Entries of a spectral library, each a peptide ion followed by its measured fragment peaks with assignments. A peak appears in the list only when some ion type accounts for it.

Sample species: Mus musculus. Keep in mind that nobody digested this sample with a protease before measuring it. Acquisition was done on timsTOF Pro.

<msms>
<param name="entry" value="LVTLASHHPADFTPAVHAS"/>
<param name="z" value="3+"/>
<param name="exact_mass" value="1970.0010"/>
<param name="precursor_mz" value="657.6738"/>
<mz>314.151 433.191 484.250 556.765 571.801 581.300 586.957 616.290 625.301 684.817 829.401 859.474 944.447 1112.532 1231.573 1390.700 1544.724 1758.838</mz>
<int>17 5 7 10 5 36 8 9 11 9 29 10 5 26 6 13 46 100</int>
<ann>"y3" "internal-ASHH" "y5" "y11++" "b11++" "y6" "y17+++" "y12-H2O++" "y12++" "y13-H2O++" "y16++" "b8" "y9" "y11" "y12-H2O" "b13" "y15" "y17"</ann>
</msms>
Probability: 99%

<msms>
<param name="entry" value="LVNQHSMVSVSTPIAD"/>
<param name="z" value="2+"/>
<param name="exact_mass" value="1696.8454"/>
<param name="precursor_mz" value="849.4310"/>
<mz>282.182 415.214 516.263 548.282 592.315 603.296 747.388 789.401 810.392 909.457 978.483 996.491 1095.559 1164.568 1182.590 1265.623 1283.635 1362.672 1380.672</mz>
<int>7 100 18 8 28 18 11 9 31 49 22 24 27 28 13 77 61 33 13</int>
<ann>"internal-PIA" "y4" "y5" "b10++" "b5" "y6" "b14++" "y8" "b7" "b8" "b9-H2O" "b9" "b10" "b11-H2O" "b11" "b12-H2O" "b12" "b13-H2O" "b13"</ann>
</msms>
Probability: 99%

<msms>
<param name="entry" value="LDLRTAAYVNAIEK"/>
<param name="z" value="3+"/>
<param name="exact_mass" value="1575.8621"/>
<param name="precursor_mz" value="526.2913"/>
<mz>389.236 557.299 574.317 599.347 670.383 673.379 741.423 836.467 890.478 904.489 1188.648 1348.761 1463.783</mz>
<int>6 11 76 19 28 60 100 6 5 44 5 76 76</int>
<ann>"y3" "y5-NH3" "y5" "b5" "b6" "y6" "b7" "y7" "y8-NH3" "b8" "b11" "y12" "y13"</ann>
</msms>
Probability: 99%

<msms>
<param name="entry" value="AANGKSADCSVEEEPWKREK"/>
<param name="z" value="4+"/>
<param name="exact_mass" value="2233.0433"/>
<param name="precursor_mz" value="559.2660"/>
<mz>422.241 432.255 615.804 760.361 843.472 888.352 905.376 972.530 1101.561 1212.597 1230.609 1329.705 1416.720 1634.716 1705.784 1792.819 1977.934 2073.950 2091.956 2162.989</mz>
<int>19 9 21 17 81 16 10 35 44 33 11 29 50 68 24 100 44 29 78 22</int>
<ann>"y6++" "y3" "y9++" "y12++" "y6" "b10-NH3" "b10" "y7" "y8" "y9-H2O" "y9" "y10" "y11" "y13" "y14" "y15" "y17" "y18-H2O" "y18" "y19"</ann>
</msms>
Probability: 99%